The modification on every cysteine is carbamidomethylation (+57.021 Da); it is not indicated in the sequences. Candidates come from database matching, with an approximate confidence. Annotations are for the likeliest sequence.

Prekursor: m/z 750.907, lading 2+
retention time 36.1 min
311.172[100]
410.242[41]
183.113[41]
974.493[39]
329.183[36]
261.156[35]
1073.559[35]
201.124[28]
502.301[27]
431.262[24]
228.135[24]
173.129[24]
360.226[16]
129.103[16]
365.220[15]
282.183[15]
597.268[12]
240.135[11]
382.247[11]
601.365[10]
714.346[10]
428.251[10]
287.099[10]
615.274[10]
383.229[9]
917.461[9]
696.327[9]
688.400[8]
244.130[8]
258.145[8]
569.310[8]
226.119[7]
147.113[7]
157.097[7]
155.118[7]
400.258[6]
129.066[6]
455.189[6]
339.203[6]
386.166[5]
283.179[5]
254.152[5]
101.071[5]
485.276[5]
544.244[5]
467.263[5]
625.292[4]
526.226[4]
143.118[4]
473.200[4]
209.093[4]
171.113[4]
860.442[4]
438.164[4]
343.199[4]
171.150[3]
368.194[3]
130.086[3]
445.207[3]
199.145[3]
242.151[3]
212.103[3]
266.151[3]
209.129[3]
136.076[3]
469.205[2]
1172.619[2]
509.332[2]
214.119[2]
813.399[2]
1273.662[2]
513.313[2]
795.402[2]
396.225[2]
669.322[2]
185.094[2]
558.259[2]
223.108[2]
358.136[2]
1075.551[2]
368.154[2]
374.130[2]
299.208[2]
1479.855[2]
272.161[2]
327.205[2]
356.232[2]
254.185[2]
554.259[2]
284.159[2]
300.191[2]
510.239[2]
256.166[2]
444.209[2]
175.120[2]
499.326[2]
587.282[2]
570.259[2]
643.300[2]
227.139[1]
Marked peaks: 147.113 (y1), 261.156 (y2), 360.226 (y3), 431.262 (y4), 502.301 (y5), 601.365 (y6), 688.400 (y7), 860.442 (y9), 917.461 (y10), 974.493 (y11), 1073.559 (y12), 1172.619 (y13), 1273.662 (y14), 129.066 (b2), 228.135 (b3), 329.183 (b4), 428.251 (b5), 129.103 (y1-H2O), 130.086 (y1-NH3), 244.130 (y2-NH3), 343.199 (y3-NH3), 485.276 (y5-NH3), 311.172 (b4-H2O), 410.242 (b5-H2O), 795.402 (b10-H2O), 101.071 (a2), 400.258 (a5), 143.118 (internal-AV-CO), 157.097 (internal-VG), 171.113 (internal-AV), 171.150 (internal-VV-CO), 173.129 (internal-VT-CO), 183.113 (internal-VT-H2O), 199.145 (internal-VV), 201.124 (internal-VT), 214.119 (internal-VN), 240.135 (internal-SVA-H2O), 242.151 (internal-VAA), 254.152 (internal-AVT-H2O), 256.166 (internal-VVG), 258.145 (internal-SVA), 272.161 (internal-AVT), 282.183 (internal-VTV-H2O), 287.099 (internal-GGGD), 300.191 (internal-VTV)
First choice: GAVTVVGGGDSVAAVNK, 0.99
Mods: none
Formula: C63H109N19O23
Calculated mass: 1499.7944 Da
Intensity explained: 75%
Cleavages seen: 14 of 16
Protein match: Phosphoglycerate kinase (pgk, A0AA87NM70)

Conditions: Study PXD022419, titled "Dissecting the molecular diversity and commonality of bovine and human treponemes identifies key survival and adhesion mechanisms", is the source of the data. Conditions of this sample: material: cell pellet. Protein cleavage by trypsin. Recorded on Q Exactive.